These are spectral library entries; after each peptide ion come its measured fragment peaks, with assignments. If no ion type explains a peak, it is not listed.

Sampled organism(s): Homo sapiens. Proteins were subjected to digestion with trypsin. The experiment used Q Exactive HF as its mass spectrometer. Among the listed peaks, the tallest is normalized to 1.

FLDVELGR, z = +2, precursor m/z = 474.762
120.081 1.000 imm(F)
158.092 0.027 y1-NH3
175.119 0.082 y1
201.123 0.029 LD-CO internal
229.118 0.033 LD internal
233.164 0.572 a2
261.159 0.126 b2
328.198 0.029 y3-NH3
344.143 0.026 DVE internal
345.224 0.141 y3
376.186 0.048 b3
573.335 0.301 y5
671.338 0.032 y6-NH3
688.362 0.878 y6
801.447 0.149 y7
ID confidence: firm, 99%

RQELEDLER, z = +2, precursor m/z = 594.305
101.071 0.081 imm(Q)
102.055 0.070 imm(E)
112.087 0.061 imm(R-NH3)
157.108 0.242 y1-H2O
158.093 0.083 y1-NH3
175.119 1.000 y1
414.209 0.062 b3
417.245 0.713 y3
532.271 0.079 y4
585.793 0.582 precursor-NH3(2+)
656.337 0.228 b5
754.335 0.106 b6-NH3
771.364 0.779 b6
884.448 0.084 b7
903.439 0.068 y7
985.495 0.087 a8
1013.489 0.321 b8
1031.500 0.115 y8
ID confidence: firm, 99%

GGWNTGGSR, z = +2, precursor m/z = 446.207
159.092 1.000 imm(W)
175.119 0.064 y1
216.098 0.023 NT internal
244.108 0.062 GW internal
283.120 0.024 b3-H2O
301.129 0.091 b3
319.172 0.024 y3
376.194 0.311 y4
380.672 0.047 y7-NH3(2+)
477.242 0.338 y5
573.276 0.135 y6-H2O
574.257 0.227 y6-NH3
591.284 0.485 y6
ID confidence: firm, 99%

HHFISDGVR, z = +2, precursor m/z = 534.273
110.072 1.000 imm(H)
120.081 0.095 imm(F)
158.092 0.020 y1-NH3
175.119 0.159 y1
247.131 0.151 a2
257.139 0.134 HF-CO internal
275.125 0.562 b2
285.134 0.162 HF internal
331.209 0.614 y3
404.183 0.181 b3-H2O
422.192 0.032 b3
465.743 0.370 y8(2+)
516.244 0.029 y5-NH3
525.268 0.083 precursor-H2O(2+)
646.351 0.365 y6
793.420 0.920 y7
930.479 0.217 y8
ID confidence: firm, 99%

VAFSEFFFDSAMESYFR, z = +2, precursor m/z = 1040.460
120.081 1.000 imm(F)
136.076 0.280 imm(Y)
143.118 0.072 a2
171.113 0.258 b2
175.119 0.185 y1
217.082 0.177 SE internal
217.097 0.141 FS-H2O internal
235.107 0.124 FS internal
267.149 0.056 FF-CO internal
295.145 0.050 FF internal
306.145 0.051 AFS internal
318.181 0.204 b3
346.139 0.210 FSE-H2O internal
364.151 0.322 FSE internal
435.188 0.052 AFSE internal
485.252 0.050 y3
511.219 0.061 FSEF internal
516.244 0.071 b5-H2O
572.283 0.256 y4
701.325 0.211 y5
832.363 0.220 y6
903.398 0.173 y7
990.435 0.667 y8
1105.463 0.601 y9
1252.532 0.728 y10
1399.598 0.547 y11
1546.670 0.259 y12
ID confidence: firm, 99%

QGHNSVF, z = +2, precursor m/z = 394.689
110.072 0.113 imm(H)
120.081 1.000 imm(F)
166.086 0.833 y1
253.609 0.291 b5-H2O(2+)
254.101 0.084 b5-NH3(2+)
262.614 0.126 b5(2+)
305.136 0.071 b3-H2O
306.119 0.112 b3-NH3
323.147 0.072 b3
420.162 0.235 b4-NH3
437.188 0.069 b4
496.226 0.066 a5
506.211 0.222 b5-H2O
507.194 0.262 b5-NH3
524.221 0.170 b5
ID confidence: good, 95%